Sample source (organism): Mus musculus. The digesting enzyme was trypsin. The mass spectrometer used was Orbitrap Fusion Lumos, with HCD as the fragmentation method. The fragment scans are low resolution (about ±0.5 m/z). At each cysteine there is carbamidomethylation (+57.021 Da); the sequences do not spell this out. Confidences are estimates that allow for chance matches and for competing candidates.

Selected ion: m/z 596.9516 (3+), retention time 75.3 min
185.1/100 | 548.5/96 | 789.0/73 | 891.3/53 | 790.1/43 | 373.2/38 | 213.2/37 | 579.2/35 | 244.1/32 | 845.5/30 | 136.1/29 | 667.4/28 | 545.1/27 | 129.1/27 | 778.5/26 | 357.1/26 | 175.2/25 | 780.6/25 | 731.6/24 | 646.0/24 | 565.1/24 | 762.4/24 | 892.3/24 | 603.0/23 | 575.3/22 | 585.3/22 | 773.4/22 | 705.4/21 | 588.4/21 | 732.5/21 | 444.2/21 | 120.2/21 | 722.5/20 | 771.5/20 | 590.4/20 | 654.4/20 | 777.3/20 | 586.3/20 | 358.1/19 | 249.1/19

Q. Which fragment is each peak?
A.
y1 175.2
y7 891.3
y10²⁺ 603.0
y11²⁺ 667.4
y13²⁺ 789.0
y14²⁺ 845.5
b2 213.2
b5 585.3
y6-NH3 773.4
a2 185.1
F immonium 120.2
y7 13C 892.3

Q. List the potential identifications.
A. VLNEEALETSEDHFR [secure]

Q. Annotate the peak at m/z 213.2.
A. m/z 213.2: b2, the first 2 residues (VL), charge 1+.